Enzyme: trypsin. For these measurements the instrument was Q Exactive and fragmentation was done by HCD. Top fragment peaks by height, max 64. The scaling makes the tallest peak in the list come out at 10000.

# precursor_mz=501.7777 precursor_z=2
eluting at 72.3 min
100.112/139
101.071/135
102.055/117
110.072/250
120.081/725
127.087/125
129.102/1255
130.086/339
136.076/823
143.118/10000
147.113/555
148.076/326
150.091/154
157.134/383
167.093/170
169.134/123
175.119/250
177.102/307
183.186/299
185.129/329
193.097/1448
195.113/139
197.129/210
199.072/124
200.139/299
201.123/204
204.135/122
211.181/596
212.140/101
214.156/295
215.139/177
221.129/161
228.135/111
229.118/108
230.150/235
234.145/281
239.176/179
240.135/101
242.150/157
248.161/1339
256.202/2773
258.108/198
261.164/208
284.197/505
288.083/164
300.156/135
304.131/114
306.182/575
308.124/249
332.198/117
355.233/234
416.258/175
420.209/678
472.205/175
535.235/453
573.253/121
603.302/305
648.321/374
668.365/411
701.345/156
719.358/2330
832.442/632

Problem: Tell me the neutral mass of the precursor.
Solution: From (m/z − 1.00728) × 2 we get 1001.541 Da.

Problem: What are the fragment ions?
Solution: 147.113 = y1 +K | 248.161 = y2 +T | 420.209 = y4 +GD | 535.235 = y5 +D | 648.321 = y6 +L | 719.358 = y7 +A | 832.442 = y8 +I | 284.197 = b2 +[Carbamidomethyl]-II | 355.233 = b3 +A | 129.102 = y1-H2O | 130.086 = y1-NH3 | 230.150 = y2-H2O | 701.345 = y7-H2O | 143.118 = a1 | 256.202 = a2 | 157.134 = internal-IA-CO | 185.129 = internal-IA | 201.123 = internal-LD-CO | 229.118 = internal-LD | 288.083 = internal-DGD | 300.156 = internal-ALD

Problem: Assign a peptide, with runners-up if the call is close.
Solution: [Carbamidomethyl]-IIALDGDTK (prob. 85%); alternatively something unlisted (prob. 15%)

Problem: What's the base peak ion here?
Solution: mz=143.118; ion=a1; description=the first residue (I), charge 1+, minus CO